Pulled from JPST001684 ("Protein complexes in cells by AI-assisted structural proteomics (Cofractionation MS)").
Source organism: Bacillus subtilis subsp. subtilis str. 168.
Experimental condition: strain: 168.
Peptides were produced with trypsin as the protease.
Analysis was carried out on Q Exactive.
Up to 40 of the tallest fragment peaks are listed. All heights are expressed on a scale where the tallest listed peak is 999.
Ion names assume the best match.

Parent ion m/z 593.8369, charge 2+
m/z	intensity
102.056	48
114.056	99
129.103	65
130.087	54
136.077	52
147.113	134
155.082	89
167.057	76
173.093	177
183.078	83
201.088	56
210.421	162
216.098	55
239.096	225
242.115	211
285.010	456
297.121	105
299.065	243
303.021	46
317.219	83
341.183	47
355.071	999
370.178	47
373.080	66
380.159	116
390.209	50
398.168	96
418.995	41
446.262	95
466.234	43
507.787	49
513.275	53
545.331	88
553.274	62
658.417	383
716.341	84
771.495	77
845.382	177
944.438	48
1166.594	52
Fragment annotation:
m/z 102.06: a1
m/z 129.10: y1-18
m/z 130.09: y1-17
m/z 147.11: y1
m/z 173.09: a2
m/z 183.08: b2-18
m/z 201.09: b2
m/z 297.12: b3-18
m/z 317.22: y3
m/z 398.17: b4-18
m/z 446.26: y4
m/z 545.33: y5
m/z 658.42: y6
m/z 771.50: y7
Ranked matches:
  EANTILVEGIK | 99%
Modified residues: none
Mass error: -1.1 ppm
Share of listed intensity explained: 30%
Backbone bonds with an ion: 7 of 10
Source protein: Probable RNA methyltransferase YabB (yabB, P37543)
Location: 204-214